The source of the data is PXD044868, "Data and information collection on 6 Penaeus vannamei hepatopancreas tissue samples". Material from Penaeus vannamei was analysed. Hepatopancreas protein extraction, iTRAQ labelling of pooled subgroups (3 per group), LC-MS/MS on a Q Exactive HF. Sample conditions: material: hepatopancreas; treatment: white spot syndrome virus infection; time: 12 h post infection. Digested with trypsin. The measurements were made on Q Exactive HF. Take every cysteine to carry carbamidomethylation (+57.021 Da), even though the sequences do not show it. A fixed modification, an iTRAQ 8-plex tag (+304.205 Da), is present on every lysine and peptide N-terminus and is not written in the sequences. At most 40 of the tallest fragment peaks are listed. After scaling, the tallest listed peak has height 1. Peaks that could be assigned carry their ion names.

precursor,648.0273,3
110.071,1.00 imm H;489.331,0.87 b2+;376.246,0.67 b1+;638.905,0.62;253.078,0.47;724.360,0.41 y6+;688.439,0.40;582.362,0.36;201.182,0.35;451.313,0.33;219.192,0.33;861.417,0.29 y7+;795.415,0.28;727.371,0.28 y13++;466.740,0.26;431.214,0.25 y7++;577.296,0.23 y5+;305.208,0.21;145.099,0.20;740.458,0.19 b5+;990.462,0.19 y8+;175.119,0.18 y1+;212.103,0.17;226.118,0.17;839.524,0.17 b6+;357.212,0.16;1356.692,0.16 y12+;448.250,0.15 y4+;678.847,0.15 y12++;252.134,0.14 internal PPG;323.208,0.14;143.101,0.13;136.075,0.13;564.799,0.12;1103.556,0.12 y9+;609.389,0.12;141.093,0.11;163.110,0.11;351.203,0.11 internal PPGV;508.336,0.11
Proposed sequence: ALPPGVLEHFETATR [confident]
Formula: C81[13C]7H140N23[15N]O25; Precursor error: -1.3 ppm; Share of listed intensity explained: 51%; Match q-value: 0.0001; Precursor neutral mass: 1941.060 Da